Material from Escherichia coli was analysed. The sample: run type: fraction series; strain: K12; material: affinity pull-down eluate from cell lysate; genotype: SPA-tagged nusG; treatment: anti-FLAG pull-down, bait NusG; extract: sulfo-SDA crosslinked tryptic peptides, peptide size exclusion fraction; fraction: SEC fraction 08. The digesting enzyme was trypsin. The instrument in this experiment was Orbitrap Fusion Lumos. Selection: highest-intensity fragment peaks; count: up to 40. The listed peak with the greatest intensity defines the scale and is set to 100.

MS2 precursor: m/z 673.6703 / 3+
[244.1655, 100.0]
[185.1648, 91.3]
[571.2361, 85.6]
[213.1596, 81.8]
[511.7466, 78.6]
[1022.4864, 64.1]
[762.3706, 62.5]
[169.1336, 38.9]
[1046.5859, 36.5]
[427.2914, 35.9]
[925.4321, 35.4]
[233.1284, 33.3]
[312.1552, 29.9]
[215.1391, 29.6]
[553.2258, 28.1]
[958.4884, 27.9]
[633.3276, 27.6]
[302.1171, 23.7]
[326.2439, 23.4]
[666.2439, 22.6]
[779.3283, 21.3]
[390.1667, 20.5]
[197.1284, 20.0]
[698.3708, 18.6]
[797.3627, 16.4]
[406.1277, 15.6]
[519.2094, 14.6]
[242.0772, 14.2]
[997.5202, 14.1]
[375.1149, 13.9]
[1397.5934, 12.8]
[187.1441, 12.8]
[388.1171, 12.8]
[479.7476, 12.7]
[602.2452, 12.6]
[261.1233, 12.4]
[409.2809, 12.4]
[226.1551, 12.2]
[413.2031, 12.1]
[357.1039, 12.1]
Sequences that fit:
* LVITPVDGSDPYEEM(+15.99)IPK: 90%
PTMs: oxidation on M15 | Elemental formula: C90H143N19O31S | Calculated monoisotopic mass: 2017.9918 Da | Error: -1.4 ppm | Intensity explained: 87% | Bond coverage: 8 of 17 | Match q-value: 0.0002 | Protein: DNA-directed RNA polymerase subunit beta' (rpoC, P0A8T8) | Organism: Escherichia coli | Neutral mass: 2017.989 Da
Peak assignments: y2+ 244.17, a2+ 185.16, internal PVDGSD 571.24, b2+ 213.16, y8++ 511.75, y8+ 1022.49, y6+ 762.37, internal PV-CO 169.13, b4+ 427.29, y7+ 925.43, internal PY-CO 233.13, internal PVD 312.16, internal IT 215.14, y8-CH4SO+ 958.49, y5+ 633.33, b3+ 326.24, internal PYEEM(+15.99) 666.24, internal PYEEM(+15.99)I 779.33, internal PYE 390.17, internal PV 197.13, y6-CH4SO+ 698.37, internal EEM(+15.99) 406.13, internal PYEE 519.21, b10+ 997.52, internal DGSD 375.11, internal IT-CO 187.14, internal EEM(+15.99)-H2O 388.12, y8-CH4SO++ 479.75, internal PY 261.12, b4-H2O+ 409.28, y2-H2O+ 226.16, internal TPVD 413.20